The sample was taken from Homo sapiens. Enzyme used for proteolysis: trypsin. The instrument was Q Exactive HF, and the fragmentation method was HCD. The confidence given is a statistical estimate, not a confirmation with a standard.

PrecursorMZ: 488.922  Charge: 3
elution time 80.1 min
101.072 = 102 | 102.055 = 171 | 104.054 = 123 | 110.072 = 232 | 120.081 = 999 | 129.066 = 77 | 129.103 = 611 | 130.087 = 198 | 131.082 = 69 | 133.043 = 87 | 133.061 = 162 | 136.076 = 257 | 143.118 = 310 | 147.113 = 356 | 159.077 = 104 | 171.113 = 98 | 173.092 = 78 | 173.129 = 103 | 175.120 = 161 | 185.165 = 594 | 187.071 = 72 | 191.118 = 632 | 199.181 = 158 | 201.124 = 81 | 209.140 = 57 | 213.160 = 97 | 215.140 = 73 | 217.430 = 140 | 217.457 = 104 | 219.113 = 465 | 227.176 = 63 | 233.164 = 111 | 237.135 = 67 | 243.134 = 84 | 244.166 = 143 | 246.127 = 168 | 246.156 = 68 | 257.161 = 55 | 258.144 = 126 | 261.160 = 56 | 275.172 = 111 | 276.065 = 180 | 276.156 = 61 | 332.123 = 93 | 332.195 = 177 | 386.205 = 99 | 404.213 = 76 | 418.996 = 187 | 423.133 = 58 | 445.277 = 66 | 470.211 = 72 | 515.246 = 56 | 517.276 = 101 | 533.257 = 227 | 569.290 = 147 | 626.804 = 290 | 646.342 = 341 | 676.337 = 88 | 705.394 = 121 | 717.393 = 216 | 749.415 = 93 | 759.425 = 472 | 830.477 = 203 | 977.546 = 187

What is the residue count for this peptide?
Residues: 12.

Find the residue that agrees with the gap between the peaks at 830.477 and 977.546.
Difference 147.069, in line with phenylalanine (F) (residue mass 147.068).

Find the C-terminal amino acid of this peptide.
K (lysine).

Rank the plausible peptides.
LVDC[+57.0215]FISRPTEK
Posterior probability: 99%

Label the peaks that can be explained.
imm(F) 120.08; y1-H2O 129.10; a2 185.17; y1 147.11; y10(2+) 626.80; y6 717.39; y7 830.48; y1-NH3 130.09; y8 977.55; imm(E) 102.06; y9(2+) 569.29; y2-H2O 258.14; b2 213.16; y11(2+) 676.34; imm(C(cam)) 133.04; b4-H2O 470.21; y2 276.16; int DC[+57.0215]F 423.13

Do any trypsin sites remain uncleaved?
No.

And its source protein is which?
Gap junction beta-6 protein (GJB6, O95452), residues 177 to 188.